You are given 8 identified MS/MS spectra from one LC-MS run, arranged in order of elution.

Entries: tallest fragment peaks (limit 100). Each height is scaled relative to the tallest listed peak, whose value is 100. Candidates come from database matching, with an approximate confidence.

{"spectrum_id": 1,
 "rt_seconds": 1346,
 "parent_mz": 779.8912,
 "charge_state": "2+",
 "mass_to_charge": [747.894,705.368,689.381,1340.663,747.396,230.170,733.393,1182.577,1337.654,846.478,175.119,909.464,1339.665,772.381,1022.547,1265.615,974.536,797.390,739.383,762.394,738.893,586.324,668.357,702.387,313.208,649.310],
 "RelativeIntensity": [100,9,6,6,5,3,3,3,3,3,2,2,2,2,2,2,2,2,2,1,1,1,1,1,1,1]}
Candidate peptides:
1. [TMT6plex]-M[Oxidation]C[Carbamidomethyl]LFLQSC[Carbamidomethyl]VR (probable)
Ions assigned: precursor-CH4SO++ at 747.894 | tag ion at 230.170 | b4-CH4SO at 733.393 | y9 at 1182.577 | b5-CH4SO at 846.478 | y1 at 175.119 | y7 at 909.464 | y8 at 1022.547 | b6-CH4SO at 974.536 | b4 at 797.390 | y6 at 762.394 | b3-CH4SO at 586.324 | y5 at 649.310

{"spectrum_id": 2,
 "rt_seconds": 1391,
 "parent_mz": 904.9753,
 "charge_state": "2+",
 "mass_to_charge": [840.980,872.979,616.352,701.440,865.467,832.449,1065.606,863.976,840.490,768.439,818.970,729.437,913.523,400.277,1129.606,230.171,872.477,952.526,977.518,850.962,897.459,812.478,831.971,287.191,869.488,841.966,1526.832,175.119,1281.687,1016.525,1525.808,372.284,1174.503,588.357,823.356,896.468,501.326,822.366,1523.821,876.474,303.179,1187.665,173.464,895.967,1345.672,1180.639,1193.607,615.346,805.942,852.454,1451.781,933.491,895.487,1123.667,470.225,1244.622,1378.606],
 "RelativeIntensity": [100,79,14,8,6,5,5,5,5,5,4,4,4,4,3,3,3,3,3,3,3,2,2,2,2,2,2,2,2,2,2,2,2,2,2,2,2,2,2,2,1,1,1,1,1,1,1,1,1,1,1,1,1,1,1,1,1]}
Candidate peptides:
1. [TMT6plex]-GLTDIM[Oxidation]TPLQTAM[Oxidation]R (probable)
Ions assigned: precursor-CH4SO++ at 872.979 | b4 at 616.352 | a5 at 701.440 | y7 at 832.449 | y7-CH4SO at 768.439 | b5 at 729.437 | b7-CH4SO at 913.523 | b2 at 400.277 | y10-CH4SO at 1129.606 | tag ion at 230.171 | b7 at 977.518 | b6-CH4SO at 812.478 | b1 at 287.191 | y8-CH4SO at 869.488 | y1 at 175.119 | y9-CH4SO at 1016.525 | a2 at 372.284 | a4 at 588.357 | precursor-NH3++ at 896.468 | b3 at 501.326 | b6 at 876.474 | b9 at 1187.665 | precursor-H2O++ at 895.967 | y10 at 1193.607 | y8 at 933.491 | b9-CH4SO at 1123.667

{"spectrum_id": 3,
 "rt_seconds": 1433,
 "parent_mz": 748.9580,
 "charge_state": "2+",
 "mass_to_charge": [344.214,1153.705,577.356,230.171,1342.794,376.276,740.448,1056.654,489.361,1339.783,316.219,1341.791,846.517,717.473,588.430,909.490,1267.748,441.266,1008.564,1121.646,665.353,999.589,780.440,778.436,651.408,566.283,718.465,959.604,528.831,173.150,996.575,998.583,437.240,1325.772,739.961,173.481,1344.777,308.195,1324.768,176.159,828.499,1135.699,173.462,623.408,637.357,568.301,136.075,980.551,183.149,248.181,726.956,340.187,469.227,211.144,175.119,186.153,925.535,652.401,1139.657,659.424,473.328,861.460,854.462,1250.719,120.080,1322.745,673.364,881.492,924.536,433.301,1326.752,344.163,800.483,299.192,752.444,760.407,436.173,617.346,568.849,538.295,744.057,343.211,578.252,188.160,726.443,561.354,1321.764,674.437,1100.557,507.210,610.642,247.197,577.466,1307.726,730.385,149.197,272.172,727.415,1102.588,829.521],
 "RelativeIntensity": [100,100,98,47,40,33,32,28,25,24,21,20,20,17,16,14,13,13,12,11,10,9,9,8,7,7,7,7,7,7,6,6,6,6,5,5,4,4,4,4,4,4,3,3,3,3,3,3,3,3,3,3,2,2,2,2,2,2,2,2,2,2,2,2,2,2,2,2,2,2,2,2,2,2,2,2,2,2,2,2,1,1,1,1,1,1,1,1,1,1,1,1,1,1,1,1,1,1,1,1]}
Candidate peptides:
1. [TMT6plex]-NPPIEEVIK[TMT6plex] (secure)
Ions assigned: b1 at 344.214 | y8 at 1153.705 | y8++ at 577.356 | tag ion at 230.171 | y1 at 376.276 | precursor-NH3++ at 740.448 | y7 at 1056.654 | y2 at 489.361 | a1 at 316.219 | y5 at 846.517 | y4 at 717.473 | y3 at 588.430 | b6 at 909.490 | b2 at 441.266 | b7 at 1008.564 | b8 at 1121.646 | int(PPIEEV) at 665.353 | b5 at 780.440 | b4 at 651.408 | int(PPIEE) at 566.283 | y6 at 959.604 | y7++ at 528.831 | int(PPIE) at 437.240 | precursor-H2O++ at 739.961 | int(PPI) at 308.195 | y5-H2O at 828.499 | y8-H2O at 1135.699 | a4 at 623.408 | int(PIEEV) at 568.301 | int(PI-CO) at 183.149 | int(PIE) at 340.187 | int(PIEE) at 469.227 | int(PI) at 211.144 | a6 at 881.492 | y8-NH3++ at 568.849

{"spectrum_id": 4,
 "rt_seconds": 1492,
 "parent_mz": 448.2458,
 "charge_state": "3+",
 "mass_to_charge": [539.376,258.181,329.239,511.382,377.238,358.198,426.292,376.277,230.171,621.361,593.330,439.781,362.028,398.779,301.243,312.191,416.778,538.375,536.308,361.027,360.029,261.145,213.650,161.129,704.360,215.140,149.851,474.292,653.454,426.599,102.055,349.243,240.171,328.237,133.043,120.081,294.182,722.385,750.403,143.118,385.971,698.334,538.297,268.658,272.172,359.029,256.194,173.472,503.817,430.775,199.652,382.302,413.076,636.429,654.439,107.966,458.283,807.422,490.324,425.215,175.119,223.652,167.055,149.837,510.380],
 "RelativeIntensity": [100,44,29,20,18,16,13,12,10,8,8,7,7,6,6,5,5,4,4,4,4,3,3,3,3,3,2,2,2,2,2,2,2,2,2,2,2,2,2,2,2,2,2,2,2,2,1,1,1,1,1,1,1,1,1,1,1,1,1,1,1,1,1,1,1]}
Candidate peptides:
1. [TMT6plex]-FPFEGC[Carbamidomethyl]K[TMT6plex] (secure)
Ions assigned: b1 at 377.238 | y1 at 376.277 | tag ion at 230.171 | b3 at 621.361 | y3 at 593.330 | y2 at 536.308 | y4-H2O at 704.360 | b2 at 474.292 | E immonium at 102.055 | a1 at 349.243 | C(cam) immonium at 133.043 | F immonium at 120.081 | b4 at 750.403 | y2++ at 268.658 | b5 at 807.422

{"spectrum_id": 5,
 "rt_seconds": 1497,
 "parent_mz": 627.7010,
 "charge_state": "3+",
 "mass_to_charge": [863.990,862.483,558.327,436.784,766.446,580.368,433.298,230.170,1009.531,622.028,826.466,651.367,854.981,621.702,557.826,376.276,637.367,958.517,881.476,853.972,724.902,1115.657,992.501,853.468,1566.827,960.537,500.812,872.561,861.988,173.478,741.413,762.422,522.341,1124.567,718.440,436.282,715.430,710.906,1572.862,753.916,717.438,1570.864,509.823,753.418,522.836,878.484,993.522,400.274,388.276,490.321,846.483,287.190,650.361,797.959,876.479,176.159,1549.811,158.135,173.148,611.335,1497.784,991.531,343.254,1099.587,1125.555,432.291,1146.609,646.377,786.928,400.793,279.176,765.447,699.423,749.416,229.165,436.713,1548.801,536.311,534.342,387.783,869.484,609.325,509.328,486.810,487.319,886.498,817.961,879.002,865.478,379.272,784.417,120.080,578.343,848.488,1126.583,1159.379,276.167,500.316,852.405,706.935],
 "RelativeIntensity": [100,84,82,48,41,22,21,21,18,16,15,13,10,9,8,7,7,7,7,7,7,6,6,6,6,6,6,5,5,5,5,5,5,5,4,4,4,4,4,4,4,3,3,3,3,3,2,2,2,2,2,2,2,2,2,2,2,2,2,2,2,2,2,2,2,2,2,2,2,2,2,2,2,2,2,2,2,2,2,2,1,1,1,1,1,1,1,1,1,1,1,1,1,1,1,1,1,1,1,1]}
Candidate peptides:
1. [TMT6plex]-GLK[TMT6plex]DQDWFGK[TMT6plex] (secure)
Ions assigned: b6++ at 558.327 | b4++ at 436.784 | y4 at 766.446 | y3 at 580.368 | y2 at 433.298 | tag ion at 230.170 | y6 at 1009.531 | precursor-NH3+++ at 622.028 | b7++ at 651.367 | precursor-H2O+++ at 621.702 | y1 at 376.276 | y5 at 881.476 | b8++ at 724.902 | b6 at 1115.657 | y6-NH3 at 992.501 | b5++ at 500.812 | b4 at 872.561 | y8++ at 741.413 | y7 at 1124.567 | b9++ M+1 at 753.916 | b9++ at 753.418 | b2 at 400.274 | b1 at 287.190 | y9++ at 797.959 | y6-H2O at 991.531 | y4-NH3 at 749.416 | b3++ at 379.272 | F immonium at 120.080

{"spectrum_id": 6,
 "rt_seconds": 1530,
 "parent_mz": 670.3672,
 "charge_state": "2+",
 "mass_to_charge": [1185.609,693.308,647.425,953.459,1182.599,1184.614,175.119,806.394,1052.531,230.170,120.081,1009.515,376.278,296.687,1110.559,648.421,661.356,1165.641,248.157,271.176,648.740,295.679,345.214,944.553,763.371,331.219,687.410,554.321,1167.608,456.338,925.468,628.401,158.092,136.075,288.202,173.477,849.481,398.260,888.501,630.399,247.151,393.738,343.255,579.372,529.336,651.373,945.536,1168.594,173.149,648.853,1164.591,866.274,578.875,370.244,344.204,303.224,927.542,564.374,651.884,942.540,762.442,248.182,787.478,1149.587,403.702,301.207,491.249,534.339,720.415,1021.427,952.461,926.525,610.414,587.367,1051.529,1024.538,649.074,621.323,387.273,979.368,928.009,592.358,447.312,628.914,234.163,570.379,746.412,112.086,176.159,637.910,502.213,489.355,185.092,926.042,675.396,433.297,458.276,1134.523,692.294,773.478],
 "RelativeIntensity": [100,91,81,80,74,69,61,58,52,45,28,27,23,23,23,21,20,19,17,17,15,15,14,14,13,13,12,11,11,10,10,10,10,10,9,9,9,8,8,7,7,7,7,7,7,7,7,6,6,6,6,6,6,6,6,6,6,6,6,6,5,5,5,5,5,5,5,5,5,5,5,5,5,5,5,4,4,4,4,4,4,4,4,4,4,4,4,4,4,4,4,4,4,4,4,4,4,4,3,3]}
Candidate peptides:
1. [TMT6plex]-TC[Carbamidomethyl]SDLFVLR (secure)
Ions assigned: b4 at 693.308 | y5 at 647.425 | b6 at 953.459 | y1 at 175.119 | b5 at 806.394 | b7 at 1052.531 | tag ion at 230.170 | F immonium at 120.081 | y8 at 1009.515 | precursor-H2O++ at 661.356 | y2-NH3 at 271.176 | b1 at 331.219 | a6 at 925.468 | y1-NH3 at 158.092 | y2 at 288.202 | y7 at 849.481 | y5-NH3 at 630.399 | y3-NH3 at 370.244 | a1 at 303.224 | y6 at 762.442 | b2 at 491.249 | y4 at 534.339 | a7 at 1024.538 | y3 at 387.273 | R-NH3 immonium at 112.086

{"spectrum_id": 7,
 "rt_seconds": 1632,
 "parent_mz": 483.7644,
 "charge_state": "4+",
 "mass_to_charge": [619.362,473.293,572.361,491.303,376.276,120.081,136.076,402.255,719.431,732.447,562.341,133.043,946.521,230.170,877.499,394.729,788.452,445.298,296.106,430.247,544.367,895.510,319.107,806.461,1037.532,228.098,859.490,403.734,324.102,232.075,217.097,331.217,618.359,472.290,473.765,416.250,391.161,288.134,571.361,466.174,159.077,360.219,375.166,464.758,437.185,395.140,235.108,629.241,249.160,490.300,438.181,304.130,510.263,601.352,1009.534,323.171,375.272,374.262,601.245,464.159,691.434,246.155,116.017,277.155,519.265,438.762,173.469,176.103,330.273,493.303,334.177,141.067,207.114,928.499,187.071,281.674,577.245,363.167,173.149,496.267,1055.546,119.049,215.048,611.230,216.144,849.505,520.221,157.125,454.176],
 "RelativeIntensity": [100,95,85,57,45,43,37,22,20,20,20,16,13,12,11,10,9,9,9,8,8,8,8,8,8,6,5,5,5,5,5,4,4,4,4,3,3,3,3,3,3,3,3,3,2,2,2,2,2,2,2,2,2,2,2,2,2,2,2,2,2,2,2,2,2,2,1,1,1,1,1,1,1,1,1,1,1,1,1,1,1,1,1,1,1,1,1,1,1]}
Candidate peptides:
1. [TMT6plex]-TAAVFSAC[Carbamidomethyl]YLGADK[TMT6plex] (secure)
Ions assigned: y4 at 619.362 | b3 at 473.293 | b4 at 572.361 | y2 at 491.303 | y1 at 376.276 | F immonium at 120.081 | Y immonium at 136.076 | b2 at 402.255 | b5 at 719.431 | y5 at 732.447 | y3 at 562.341 | C(cam) immonium at 133.043 | tag ion at 230.170 | b7 at 877.499 | b6-H2O at 788.452 | a3 at 445.298 | int(C[Carbamidomethyl]Y-CO) at 296.106 | a4 at 544.367 | y6 at 895.510 | int(SAC[Carbamidomethyl]) at 319.107 | b6 at 806.461 | b8 at 1037.532 | b7-H2O at 859.490 | int(C[Carbamidomethyl]Y) at 324.102 | int(AC[Carbamidomethyl]) at 232.075 | int(FS-H2O) at 217.097 | b1 at 331.217 | int(FSAC[Carbamidomethyl]) at 466.174 | int(SA) at 159.077 | int(C[Carbamidomethyl]YL) at 437.185 | int(AC[Carbamidomethyl]Y) at 395.140 | int(FS) at 235.108 | int(YL-CO) at 249.160 | y4-H2O at 601.352 | a8 at 1009.534 | a2 at 374.262 | a5 at 691.434 | y2++ at 246.155 | int(YL) at 277.155 | y7-H2O++ at 519.265 | int(VFS) at 334.177 | int(SA-H2O) at 141.067 | int(FS-CO) at 207.114 | int(AD) at 187.071 | y3++ at 281.674 | y7 at 1055.546 | a7 at 849.505

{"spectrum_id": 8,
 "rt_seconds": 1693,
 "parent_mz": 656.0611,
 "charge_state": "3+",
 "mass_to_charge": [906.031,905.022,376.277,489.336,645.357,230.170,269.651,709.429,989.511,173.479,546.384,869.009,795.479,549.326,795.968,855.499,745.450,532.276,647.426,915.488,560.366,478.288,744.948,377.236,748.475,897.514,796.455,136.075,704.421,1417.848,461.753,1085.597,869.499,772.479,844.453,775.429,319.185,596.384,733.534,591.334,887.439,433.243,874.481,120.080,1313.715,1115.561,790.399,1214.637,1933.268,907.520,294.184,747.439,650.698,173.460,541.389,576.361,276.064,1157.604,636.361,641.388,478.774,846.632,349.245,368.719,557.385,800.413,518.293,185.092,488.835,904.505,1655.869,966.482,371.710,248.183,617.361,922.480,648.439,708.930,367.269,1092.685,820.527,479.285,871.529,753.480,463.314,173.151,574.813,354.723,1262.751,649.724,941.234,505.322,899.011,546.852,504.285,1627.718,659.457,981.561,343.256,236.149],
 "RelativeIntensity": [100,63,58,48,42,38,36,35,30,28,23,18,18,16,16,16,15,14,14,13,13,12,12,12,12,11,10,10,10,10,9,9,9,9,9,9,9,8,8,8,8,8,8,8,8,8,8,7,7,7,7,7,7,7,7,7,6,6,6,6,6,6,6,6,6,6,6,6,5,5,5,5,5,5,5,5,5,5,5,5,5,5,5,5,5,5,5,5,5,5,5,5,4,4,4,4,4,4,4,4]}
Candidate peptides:
1. [TMT6plex]-FTAPEVDMLK[TMT6plex]K[TMT6plex] (secure)
Ions assigned: y1 at 376.277 | y4++ at 489.336 | tag ion at 230.170 | y8++ at 709.429 | b7 at 989.511 | y10++ at 795.479 | b3 at 549.326 | y9++ M+1 at 745.450 | b2 at 478.288 | y9++ at 744.948 | b1 at 377.236 | y8 at 1417.848 | b5 at 775.429 | y6++ at 596.384 | y2 at 733.534 | b6 at 874.481 | F immonium at 120.080 | y3 at 846.632 | a1 at 349.245 | y2++ at 367.269 | y5 at 1092.685 | y5++ at 546.852

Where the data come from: The specimen is from Chlamydomonas reinhardtii. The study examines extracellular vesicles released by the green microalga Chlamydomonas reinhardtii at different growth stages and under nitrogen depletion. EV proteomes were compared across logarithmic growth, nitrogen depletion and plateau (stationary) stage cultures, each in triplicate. Sample details: material: extracellular vesicles from culture medium. Cleavage enzyme: trypsin. MS/MS on Orbitrap Fusion, fragmentation by HCD.